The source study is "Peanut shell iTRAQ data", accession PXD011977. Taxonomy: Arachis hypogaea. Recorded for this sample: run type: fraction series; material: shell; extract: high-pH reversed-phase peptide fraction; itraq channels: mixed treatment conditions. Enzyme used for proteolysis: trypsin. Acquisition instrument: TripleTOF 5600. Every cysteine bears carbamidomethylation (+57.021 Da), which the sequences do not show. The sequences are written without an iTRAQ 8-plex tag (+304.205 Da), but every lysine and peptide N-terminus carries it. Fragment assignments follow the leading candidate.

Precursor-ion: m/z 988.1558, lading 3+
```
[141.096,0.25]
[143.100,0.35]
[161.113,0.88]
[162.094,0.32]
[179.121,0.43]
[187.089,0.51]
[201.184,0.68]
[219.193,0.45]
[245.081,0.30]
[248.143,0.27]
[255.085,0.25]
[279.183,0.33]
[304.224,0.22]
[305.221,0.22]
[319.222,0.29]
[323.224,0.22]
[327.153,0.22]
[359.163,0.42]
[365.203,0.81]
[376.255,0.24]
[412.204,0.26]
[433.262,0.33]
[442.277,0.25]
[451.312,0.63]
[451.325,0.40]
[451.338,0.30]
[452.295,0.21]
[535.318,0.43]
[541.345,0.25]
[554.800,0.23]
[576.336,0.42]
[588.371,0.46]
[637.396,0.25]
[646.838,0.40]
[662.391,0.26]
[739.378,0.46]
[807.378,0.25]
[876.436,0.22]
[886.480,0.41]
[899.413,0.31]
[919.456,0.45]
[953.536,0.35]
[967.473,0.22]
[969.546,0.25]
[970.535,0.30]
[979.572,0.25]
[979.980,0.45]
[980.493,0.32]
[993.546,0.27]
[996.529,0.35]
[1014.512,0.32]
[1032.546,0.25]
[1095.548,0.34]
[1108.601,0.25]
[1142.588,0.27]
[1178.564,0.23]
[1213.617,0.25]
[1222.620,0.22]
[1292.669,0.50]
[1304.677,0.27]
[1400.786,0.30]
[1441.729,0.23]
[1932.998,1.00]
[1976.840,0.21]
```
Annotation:
y(1) 451.312
y(2) 588.371
b(3) 576.336
b(6) 1014.512
b(7) 1142.588
b(8) 1213.617
b(1) 376.255
Suggested sequence: AAEYFQQAVDEDPSNELYHK, high
Mods: only the fixed ones
Elemental formula: C118[13C]14H196N32[15N]2O43
Cleavages seen: 7 of 19
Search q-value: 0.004
From protein: Mitochondrial import receptor subunit TOM20 (Ahy_B10g106081, A0A444X9R9)
Protein's organism: Arachis hypogaea
Residues the ladder does not order: A2-E3, Y4-Q6, V9-Y18